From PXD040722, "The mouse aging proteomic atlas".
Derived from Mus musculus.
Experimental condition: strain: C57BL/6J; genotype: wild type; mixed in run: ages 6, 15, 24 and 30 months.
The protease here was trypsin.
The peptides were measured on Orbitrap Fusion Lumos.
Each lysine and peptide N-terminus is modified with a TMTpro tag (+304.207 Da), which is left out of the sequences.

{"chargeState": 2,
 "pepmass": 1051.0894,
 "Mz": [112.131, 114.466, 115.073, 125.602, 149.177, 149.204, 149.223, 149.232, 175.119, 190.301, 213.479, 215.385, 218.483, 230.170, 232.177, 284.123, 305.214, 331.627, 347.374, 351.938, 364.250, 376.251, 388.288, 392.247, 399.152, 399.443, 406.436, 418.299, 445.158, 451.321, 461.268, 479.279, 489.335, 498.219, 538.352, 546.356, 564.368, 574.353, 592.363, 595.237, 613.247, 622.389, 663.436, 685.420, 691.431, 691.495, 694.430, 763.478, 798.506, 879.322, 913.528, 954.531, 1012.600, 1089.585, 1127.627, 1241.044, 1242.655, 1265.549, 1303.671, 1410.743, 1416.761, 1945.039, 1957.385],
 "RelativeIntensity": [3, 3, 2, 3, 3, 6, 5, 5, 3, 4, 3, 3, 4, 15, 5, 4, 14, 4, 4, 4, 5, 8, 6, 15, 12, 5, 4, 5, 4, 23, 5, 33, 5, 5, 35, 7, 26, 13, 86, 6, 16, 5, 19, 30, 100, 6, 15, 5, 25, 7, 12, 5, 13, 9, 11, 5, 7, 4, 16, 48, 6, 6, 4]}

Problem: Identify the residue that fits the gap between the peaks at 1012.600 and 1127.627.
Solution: Difference 115.027, in line with aspartate (D) (residue mass 115.027).

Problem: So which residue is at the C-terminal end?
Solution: K = lysine.

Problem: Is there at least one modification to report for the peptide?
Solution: No reportable modification.

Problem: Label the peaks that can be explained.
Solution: 691.43 is b4, 592.36 is b3, 1410.74 is y10, 538.35 is y2, 479.28 is b2, 685.42 is y3, 564.37 is a3, 798.51 is y4, 451.32 is y1, 663.44 is a4, 1303.67 is b10, 613.25 is internal PADDVD, 392.25 is b1, 305.21 is intact tag, 1012.60 is y6, 574.35 is b3-18, 913.53 is y5, 399.15 is internal PADD, 1127.63 is y7, 1089.59 is b8, 1242.66 is y8, 1416.76 is b11, 461.27 is b2-18, 498.22 is internal PADDV, 364.25 is a1, 284.12 is internal PAD, 445.16 is internal DDVD

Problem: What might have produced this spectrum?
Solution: SSLVPADDVDIFSK (very high)

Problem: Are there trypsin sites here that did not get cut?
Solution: Count: 0.

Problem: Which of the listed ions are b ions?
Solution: b1, b2, b3, b4, b8, b10 and b11.